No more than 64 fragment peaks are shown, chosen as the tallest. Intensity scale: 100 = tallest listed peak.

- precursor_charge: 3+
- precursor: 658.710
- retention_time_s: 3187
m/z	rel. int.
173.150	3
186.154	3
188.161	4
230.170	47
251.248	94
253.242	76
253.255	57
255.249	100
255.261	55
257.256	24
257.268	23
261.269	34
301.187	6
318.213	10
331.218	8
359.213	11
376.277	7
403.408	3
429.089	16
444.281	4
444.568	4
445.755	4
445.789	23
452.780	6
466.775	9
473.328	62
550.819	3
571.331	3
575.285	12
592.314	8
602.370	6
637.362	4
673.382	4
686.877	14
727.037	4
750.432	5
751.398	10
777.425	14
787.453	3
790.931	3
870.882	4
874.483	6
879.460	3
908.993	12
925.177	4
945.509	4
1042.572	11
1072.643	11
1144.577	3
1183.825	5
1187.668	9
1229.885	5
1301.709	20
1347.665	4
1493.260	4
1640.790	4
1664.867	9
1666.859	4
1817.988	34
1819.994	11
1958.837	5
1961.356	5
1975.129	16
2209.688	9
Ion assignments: cleaved tag = 230.170, a1+ = 331.218, b1+ = 359.213, y1+ = 376.277, b4++ = 466.775, y2+ = 473.328, b6++ = 550.819, b3+ = 575.285, y3+ = 602.370, b9++ = 686.877, b10++ = 751.398, y5+ = 787.453, y6+ = 874.483, y7+ = 945.509, y8+ = 1042.572, b7+ = 1187.668, b8+ = 1301.709
Best match: [TMT6plex]-ESEK[TMT6plex]PASNAEPK[TMT6plex]
Probability: 0.99
Modifications: a TMT 6/10/11-plex tag on the N-terminus, a TMT 6/10/11-plex tag on K4 and a TMT 6/10/11-plex tag on K12
Formula: C77[13C]12H147N18[15N]3O28
Monoisotopic mass: 1973.1038 Da
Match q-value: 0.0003
Measured neutral mass: 1973.108 Da

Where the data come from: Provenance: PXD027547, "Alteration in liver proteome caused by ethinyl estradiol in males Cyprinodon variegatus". The sample analysed here came from Cyprinodon variegatus. The study asks how the synthetic estrogen ethinyl estradiol changes the liver proteome of adult male sheepshead minnow. Fish were exposed to 100 ng/L ethinyl estradiol or a DMSO solvent control for 7 days. Five pools per treatment, each of three fish, were labelled in one TMT10-plex set and split into 8 fractions. Experimental condition: run type: fraction series; material: liver; sex: male; TMT mix: 5 ethinyl estradiol 100 ng/L pools and 5 solvent control (DMSO) pools; time: 7 days exposure. The digestion used trypsin. Tandem mass spectra were obtained on LTQ Orbitrap Elite.